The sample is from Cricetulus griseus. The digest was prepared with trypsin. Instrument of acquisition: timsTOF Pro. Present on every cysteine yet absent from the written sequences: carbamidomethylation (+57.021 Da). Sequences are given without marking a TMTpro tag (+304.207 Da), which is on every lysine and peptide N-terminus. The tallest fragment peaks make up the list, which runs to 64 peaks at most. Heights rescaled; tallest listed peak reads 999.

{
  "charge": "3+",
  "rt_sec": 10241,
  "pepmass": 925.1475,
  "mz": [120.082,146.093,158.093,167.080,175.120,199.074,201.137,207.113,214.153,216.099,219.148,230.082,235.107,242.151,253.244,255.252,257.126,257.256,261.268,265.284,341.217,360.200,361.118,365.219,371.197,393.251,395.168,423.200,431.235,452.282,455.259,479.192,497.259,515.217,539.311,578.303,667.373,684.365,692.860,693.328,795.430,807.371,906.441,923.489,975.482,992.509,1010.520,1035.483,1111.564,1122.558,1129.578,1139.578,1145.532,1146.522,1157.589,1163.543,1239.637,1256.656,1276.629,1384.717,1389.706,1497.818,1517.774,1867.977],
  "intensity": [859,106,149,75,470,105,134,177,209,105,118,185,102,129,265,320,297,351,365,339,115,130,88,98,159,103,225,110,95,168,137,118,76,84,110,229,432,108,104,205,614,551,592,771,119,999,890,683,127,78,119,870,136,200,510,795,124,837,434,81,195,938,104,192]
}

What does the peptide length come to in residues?
Residues: 21.

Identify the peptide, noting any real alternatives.
  FSQQQSFVQLLQEVNDFAGQR 99%

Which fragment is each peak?
120.082 is immonium F | 158.093 is y1-NH3 | 175.120 is y1 | 207.113 is int. SF-CO | 214.153 is int. QL-CO | 216.099 is int. SQ | 235.107 is int. SF | 242.151 is int. QL | 257.126 is int. QQ | 341.217 is int. VQL | 360.200 is y3 | 431.235 is y4 | 452.282 is b1 | 539.311 is b2 | 578.303 is y5 | 667.373 is b3 | 693.328 is y6 | 795.430 is b4 | 807.371 is y7 | 906.441 is y8 | 923.489 is b5 | 992.509 is b6-H2O | 1010.520 is b6 | 1035.483 is y9 | 1139.578 is b7-H2O | 1145.532 is y10-H2O | 1146.522 is y10-NH3 | 1157.589 is b7 | 1163.543 is y10 | 1239.637 is b8-NH3 | 1256.656 is b8 | 1276.629 is y11 | 1384.717 is b9 | 1389.706 is y12 | 1517.774 is y13 | 1867.977 is b13

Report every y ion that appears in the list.
y1, y3, y4, y5, y6, y7, y8, y9, y10, y11, y12 and y13.

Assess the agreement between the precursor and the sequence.
The m/z should be 925.1458 in theory, so the error is +1.8 ppm.

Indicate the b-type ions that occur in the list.
b1, b2, b3, b4, b5, b6, b7, b8, b9 and b13.